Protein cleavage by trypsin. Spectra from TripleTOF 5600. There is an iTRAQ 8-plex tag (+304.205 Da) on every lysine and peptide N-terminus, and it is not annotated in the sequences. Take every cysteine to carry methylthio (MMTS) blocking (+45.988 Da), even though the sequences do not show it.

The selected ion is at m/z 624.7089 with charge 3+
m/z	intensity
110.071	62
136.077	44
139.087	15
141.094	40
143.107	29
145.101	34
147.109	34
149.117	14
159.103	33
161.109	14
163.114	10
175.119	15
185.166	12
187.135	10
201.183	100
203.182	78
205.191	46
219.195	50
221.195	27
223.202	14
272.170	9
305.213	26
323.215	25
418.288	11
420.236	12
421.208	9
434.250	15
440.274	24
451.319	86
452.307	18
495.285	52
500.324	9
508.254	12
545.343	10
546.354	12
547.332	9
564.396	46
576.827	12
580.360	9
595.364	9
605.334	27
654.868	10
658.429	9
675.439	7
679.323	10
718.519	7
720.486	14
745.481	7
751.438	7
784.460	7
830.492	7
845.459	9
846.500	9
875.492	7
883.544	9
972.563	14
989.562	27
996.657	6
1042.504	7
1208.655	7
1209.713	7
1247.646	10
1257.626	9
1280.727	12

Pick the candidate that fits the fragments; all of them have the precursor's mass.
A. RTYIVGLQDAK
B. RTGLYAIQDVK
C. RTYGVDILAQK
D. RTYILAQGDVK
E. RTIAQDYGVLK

Chosen: E (RTIAQDYGVLK). Match counts for b and y ions: 1 for A, 1 for B, 1 for C, 1 for D and 10 for E.

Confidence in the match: almost certain, 99%
Annotation:
451.32  y1
564.40  y2
720.49  y4
883.54  y5
675.44  b3
989.56  b6
495.29  b6 2+
576.83  b7 2+
605.33  b8 2+
654.87  b9 2+
545.34  b2-NH3
658.43  b3-NH3
136.08  Y immonium
305.21  cleaved tag